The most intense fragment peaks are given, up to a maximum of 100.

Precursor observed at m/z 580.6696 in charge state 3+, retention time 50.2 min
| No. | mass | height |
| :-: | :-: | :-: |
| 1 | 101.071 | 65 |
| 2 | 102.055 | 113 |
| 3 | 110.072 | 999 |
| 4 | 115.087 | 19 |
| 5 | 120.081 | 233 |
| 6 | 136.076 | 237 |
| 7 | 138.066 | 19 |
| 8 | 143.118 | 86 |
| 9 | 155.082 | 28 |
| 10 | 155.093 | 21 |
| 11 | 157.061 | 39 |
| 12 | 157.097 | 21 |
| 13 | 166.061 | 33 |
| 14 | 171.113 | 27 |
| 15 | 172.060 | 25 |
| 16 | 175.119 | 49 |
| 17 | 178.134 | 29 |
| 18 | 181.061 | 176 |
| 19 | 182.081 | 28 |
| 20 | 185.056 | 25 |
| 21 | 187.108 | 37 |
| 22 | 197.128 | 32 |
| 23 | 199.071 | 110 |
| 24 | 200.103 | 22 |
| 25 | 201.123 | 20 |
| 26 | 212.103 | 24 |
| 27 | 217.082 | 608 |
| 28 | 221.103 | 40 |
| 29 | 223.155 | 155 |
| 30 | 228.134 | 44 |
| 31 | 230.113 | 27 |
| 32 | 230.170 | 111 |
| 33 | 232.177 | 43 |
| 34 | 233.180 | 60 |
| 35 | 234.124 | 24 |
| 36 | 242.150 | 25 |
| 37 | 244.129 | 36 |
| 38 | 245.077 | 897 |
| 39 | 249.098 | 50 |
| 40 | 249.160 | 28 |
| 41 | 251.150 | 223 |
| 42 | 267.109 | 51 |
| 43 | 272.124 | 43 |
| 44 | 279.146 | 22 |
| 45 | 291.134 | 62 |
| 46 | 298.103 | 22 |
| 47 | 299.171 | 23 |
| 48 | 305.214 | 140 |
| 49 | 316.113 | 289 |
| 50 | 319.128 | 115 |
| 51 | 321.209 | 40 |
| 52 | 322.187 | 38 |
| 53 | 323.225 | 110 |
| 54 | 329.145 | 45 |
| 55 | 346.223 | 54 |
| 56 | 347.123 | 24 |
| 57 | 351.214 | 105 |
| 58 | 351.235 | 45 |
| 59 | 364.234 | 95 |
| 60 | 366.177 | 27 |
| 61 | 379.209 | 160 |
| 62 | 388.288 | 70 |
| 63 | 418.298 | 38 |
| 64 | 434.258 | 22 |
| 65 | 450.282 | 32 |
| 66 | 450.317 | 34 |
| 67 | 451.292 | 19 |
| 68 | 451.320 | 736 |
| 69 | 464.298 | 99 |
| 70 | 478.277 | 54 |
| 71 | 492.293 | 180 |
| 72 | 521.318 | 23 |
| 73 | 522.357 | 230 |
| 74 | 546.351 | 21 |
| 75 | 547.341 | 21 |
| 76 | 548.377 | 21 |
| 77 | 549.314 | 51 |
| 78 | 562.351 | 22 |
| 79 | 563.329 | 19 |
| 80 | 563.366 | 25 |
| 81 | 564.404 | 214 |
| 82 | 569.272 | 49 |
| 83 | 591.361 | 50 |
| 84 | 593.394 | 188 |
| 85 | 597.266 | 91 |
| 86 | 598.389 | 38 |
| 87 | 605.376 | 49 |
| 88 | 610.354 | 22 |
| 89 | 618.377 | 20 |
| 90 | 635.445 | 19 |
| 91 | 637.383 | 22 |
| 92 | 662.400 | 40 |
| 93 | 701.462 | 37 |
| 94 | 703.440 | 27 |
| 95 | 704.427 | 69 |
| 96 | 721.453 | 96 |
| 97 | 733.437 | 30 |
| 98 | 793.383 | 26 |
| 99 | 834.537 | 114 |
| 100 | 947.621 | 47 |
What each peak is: 101.071 is imm(Q), 102.055 is imm(E), 110.072 is imm(H), 143.118 is int. AV-CO, 157.097 is int. VG, 171.113 is int. AV, 200.103 is int. QA, 217.082 is a(2), 223.155 is int. LH-CO, 228.134 is int. AVG, 242.150 is int. IQ, 245.077 is b(2), 251.150 is int. LH, 298.103 is b(3)-H2O, 299.171 is int. AVGA, 305.214 is tag ion, 316.113 is b(3), 322.187 is int. ALH, 364.234 is int. LHL, 379.209 is int. GALH, 451.320 is y(1), 492.293 is int. HLIQ, 522.357 is y(2), 593.394 is y(3), 703.440 is y(4)-H2O, 704.427 is y(4)-NH3, 721.453 is y(4), 793.383 is b(8), 834.537 is y(5), 947.621 is y(6)
Peptide: DEAVGALHLIQAAK[TMTpro] - 99%
Mods: a TMTpro tag on K14
Chemical formula: C71[13C]7H131N19[15N]2O23
Intensity explained: 62%
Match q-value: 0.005
From protein: Bifunctional UDP-N-acetylglucosamine 2-epimerase/N-acetylmannosamine kinase (GNE, Q9Y223)
Protein's organism: Homo sapiens

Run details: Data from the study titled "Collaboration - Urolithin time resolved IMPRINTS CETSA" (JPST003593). Source organism: Homo sapiens. The sample: strain: HEK293; material: cells; fraction: 8. The sample was digested using trypsin. These are HCD spectra acquired on Q Exactive.